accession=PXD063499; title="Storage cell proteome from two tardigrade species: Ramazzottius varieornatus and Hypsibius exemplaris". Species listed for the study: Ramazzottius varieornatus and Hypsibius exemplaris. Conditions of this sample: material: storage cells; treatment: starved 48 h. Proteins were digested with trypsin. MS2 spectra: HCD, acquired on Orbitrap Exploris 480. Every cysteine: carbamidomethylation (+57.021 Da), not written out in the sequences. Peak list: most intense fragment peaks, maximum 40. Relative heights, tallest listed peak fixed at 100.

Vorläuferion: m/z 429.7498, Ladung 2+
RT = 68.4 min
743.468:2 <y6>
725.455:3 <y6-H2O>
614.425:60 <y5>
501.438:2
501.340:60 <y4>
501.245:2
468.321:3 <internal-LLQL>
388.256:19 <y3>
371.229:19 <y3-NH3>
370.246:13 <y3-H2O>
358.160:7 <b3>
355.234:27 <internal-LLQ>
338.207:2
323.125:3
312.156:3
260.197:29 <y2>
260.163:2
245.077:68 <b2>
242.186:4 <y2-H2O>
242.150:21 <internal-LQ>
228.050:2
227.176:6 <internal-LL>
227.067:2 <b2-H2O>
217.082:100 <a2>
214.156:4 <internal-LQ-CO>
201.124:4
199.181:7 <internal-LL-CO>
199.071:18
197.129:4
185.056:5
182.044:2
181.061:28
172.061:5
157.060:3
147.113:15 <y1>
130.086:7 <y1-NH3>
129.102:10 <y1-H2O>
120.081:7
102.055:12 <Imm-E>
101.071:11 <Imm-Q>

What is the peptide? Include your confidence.
DELLQLK
Estimated probability: 99%

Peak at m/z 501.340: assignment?
At m/z 501.340 the ion is y4, which denotes the last 4 residues (LQLK), charge 1+.